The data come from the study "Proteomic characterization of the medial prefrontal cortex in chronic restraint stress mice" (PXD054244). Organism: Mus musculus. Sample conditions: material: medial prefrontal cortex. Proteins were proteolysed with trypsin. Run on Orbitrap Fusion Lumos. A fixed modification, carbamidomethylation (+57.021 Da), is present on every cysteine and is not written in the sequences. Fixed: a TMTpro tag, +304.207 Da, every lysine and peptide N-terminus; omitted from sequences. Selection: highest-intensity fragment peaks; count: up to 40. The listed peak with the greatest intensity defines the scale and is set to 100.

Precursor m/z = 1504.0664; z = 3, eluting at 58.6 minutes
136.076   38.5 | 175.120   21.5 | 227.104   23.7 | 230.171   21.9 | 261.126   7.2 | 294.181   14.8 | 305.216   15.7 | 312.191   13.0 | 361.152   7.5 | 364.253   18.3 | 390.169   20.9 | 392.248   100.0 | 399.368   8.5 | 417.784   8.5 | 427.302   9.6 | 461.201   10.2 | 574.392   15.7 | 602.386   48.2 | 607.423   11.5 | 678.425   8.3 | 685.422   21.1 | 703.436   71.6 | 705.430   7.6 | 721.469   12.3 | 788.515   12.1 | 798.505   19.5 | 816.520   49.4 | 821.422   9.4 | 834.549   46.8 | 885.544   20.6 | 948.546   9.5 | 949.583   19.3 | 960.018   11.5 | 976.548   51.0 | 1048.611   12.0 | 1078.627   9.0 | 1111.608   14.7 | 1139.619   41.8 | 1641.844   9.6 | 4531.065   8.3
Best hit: SPLTICYPEYAGSNTYEEAAAYIQCQFEDLNKR - probable
Precursor mass error: +0.4 ppm
Matched intensity: 82%
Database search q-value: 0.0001
Protein: Guanine nucleotide-binding protein G(i) subunit alpha-1 (Gnai1, B2RSH2)
Location: 281-313
Protein's organism: Mus musculus
Neutral mass: 4509.177 Da
Annotation: 136.076 = immonium Y; 175.120 = y1; 227.104 = internal PE; 261.126 = internal YP; 294.181 = internal PLT-H2O; 305.216 = whole tag; 312.191 = internal PLT; 364.253 = a1; 390.169 = internal YPE; 392.248 = b1; 417.784 = y4++; 574.392 = a3; 602.386 = b3; 607.423 = y2; 685.422 = b4-H2O; 703.436 = b4; 721.469 = y3; 798.505 = b5-H2O; 816.520 = b5; 821.422 = y10++; 834.549 = y4; 949.583 = y5; 976.548 = b6; 1078.627 = y6; 1139.619 = b7; 1641.844 = y10